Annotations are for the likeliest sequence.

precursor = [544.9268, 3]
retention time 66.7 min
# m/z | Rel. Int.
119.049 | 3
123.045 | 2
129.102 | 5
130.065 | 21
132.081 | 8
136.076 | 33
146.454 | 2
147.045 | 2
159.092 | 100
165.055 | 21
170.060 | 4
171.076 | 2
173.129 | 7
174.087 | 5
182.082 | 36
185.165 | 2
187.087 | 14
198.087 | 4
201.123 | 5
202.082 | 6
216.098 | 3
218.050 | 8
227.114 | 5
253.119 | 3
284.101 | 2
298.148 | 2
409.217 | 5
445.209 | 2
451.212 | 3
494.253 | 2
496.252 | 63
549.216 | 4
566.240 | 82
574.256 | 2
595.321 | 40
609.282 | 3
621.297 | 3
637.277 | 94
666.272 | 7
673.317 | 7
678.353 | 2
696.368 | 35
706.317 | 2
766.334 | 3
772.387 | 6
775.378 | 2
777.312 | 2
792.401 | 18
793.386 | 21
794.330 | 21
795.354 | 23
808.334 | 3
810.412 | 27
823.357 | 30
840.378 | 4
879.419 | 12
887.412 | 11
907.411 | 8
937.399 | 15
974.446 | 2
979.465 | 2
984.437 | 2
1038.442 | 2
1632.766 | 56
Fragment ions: 182.082 y1 | 253.119 y2 | 409.217 y3 | 496.252 y4 | 595.321 y5 | 696.368 y6 | 810.412 y7 | 451.212 b3 | 566.240 b4 | 637.277 b5 | 823.357 b6 | 937.399 b7 | 1038.442 b8 | 678.353 y6-18 | 792.401 y7-18 | 793.386 y7-17 | 979.465 y8-17 | 549.216 b4-17 | 609.282 a5 | 1632.766 precursor | 173.129 internal TV-28 | 198.087 internal NT-18 | 201.123 internal TV | 216.098 internal NT | 136.076 imm(Y) | 159.092 imm(W)
Candidates:
1. RYMDAWNTVSRAY: 99%
PTMs: none
Calculated monoisotopic mass: 1631.7515 Da
Error: +4.3 ppm
Share of listed intensity explained: 75%
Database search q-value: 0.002

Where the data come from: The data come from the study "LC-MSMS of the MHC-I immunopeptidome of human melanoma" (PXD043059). Sample species: Homo sapiens. The sample: extract: MHC class I immunoprecipitated peptides. No protease step here; the peptides were measured undigested. Note that the instrument was orbitrap.